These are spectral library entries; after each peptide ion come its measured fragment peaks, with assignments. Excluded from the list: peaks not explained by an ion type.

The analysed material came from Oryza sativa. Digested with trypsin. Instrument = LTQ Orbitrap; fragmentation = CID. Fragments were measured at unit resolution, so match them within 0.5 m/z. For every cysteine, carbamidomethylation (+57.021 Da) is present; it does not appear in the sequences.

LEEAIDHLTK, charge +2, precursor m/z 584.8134
243.1 32 b2+
454.7 54 y8-H2O++
480.2 15 y4-H2O+
556.2 23 b5+
575.6 100 p-H2O++
613.3 46 y5+
797.4 73 y7+
808.4 15 b7+
926.5 94 y8+
1022.5 30 b9+
ID confidence: high

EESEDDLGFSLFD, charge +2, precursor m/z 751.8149
328.1 2 b3-H2O+
481.1 26 y4+
571.9 4 b5-H2O+
685.0 100 y6+
685.9 7 y6+ 13C
705.0 17 b6+
798.3 19 y7+
799.1 3 y7+ 13C
818.1 54 b7+
857.1 3 b8-H2O+
875.3 11 b8+
1004.1 23 b9-H2O+
1022.3 95 b9+
1023.4 9 b9+ 13C
1028.4 6 y9+
1109.2 12 b10+
1222.2 23 b11+
1223.1 4 b11+ 13C
ID confidence: high